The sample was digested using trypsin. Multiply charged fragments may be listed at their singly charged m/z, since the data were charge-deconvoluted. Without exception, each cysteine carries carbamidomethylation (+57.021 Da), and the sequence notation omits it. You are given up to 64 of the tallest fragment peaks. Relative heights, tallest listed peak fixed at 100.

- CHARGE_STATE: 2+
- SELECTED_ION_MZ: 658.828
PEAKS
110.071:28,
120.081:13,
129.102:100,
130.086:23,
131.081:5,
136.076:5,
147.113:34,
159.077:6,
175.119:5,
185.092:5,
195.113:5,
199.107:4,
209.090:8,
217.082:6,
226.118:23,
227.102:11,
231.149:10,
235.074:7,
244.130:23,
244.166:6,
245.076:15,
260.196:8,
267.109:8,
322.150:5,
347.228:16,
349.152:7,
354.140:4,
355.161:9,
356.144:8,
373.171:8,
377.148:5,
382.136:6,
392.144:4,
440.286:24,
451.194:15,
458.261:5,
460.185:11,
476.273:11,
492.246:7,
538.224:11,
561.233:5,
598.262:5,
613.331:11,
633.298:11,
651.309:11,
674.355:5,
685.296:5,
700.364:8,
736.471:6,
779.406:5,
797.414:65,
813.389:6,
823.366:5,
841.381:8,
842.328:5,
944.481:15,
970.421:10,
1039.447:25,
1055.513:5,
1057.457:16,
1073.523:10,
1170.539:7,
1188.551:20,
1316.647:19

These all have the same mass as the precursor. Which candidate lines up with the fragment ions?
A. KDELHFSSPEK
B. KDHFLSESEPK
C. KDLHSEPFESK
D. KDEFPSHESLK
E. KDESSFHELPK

Option D. How many b and y ions match? 7 for A, 6 for B, 5 for C, 16 for D and 8 for E.

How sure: confident, 99%
Interpreted peaks:
110.071 imm. H
120.081 imm. F
129.102 y1-H2O
130.086 y1-NH3
147.113 y1
185.092 PS internal
217.082 ES internal
226.118 b2-H2O
227.102 b2-NH3
244.130 b2
245.076 DE internal
260.196 y2
267.109 HE internal
322.150 PSH internal
347.228 y3
354.140 SHE internal
355.161 b3-H2O
356.144 b3-NH3
373.171 b3
392.144 DEF internal
451.194 PSHE internal
458.261 y4-H2O
476.273 y4
538.224 PSHES internal
613.331 y5
651.309 PSHESL internal
700.364 y6
779.406 y7-H2O
797.414 y7
813.389 a7
823.366 b7-H2O
841.381 b7
944.481 y8
970.421 b8
1039.447 b9-H2O
1055.513 y9-H2O
1057.457 b9
1073.523 y9
1170.539 b10
1188.551 y10
1316.647 p